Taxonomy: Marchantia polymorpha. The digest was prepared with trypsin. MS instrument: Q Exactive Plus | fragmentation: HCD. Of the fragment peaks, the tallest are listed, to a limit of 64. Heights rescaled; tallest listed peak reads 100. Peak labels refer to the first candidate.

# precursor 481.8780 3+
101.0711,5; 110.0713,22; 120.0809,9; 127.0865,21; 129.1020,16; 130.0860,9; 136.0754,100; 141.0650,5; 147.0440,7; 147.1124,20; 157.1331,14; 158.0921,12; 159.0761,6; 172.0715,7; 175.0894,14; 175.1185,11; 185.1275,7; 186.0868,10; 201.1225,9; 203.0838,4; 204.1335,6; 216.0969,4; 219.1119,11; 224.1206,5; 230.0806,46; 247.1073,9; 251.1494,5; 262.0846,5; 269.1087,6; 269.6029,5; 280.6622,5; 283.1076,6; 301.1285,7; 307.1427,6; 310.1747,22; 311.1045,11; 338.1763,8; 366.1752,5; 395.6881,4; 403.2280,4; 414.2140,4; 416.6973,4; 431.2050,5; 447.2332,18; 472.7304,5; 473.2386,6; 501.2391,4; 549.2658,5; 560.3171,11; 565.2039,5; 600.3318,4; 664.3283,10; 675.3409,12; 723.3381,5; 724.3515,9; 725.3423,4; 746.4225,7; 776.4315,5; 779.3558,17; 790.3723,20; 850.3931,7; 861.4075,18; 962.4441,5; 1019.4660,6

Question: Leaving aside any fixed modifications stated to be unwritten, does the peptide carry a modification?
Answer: Yes, namely oxidation on M2.

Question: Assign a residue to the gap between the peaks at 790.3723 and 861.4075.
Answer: A difference of 71.0352 is observed; it matches alanine (A), residue mass 71.0371.

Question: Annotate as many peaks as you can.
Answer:
imm. H: 110.0713
y_1-H2O+: 129.1020
y_1-NH3+: 130.0860
imm. Y: 136.0754
GT-H2O internal: 141.0650
y_1+: 147.1124
GT internal: 159.0761
NG internal: 172.0715
y_3++: 224.1206
b_2-CH4SO+: 247.1073
LH internal: 251.1494
M[Oxidation]N internal: 262.0846
y_4++: 280.6622
a_2+: 283.1076
HY internal: 301.1285
y_2+: 310.1747
b_2+: 311.1045
y_5++: 338.1763
DLH internal: 366.1752
y_6++: 395.6881
LHY internal: 414.2140
y_7++: 431.2050
y_3+: 447.2332
y_8-H2O++: 472.7304
y_9-H2O++: 501.2391
y_4+: 560.3171
b_5-H2O+: 565.2039
y_5+: 675.3409
y_6+: 790.3723
y_7+: 861.4075
y_9+: 1019.4660

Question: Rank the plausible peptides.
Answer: YM[Oxidation]NGTADDLHYK
Probability correct: 99%
Close rivals: none close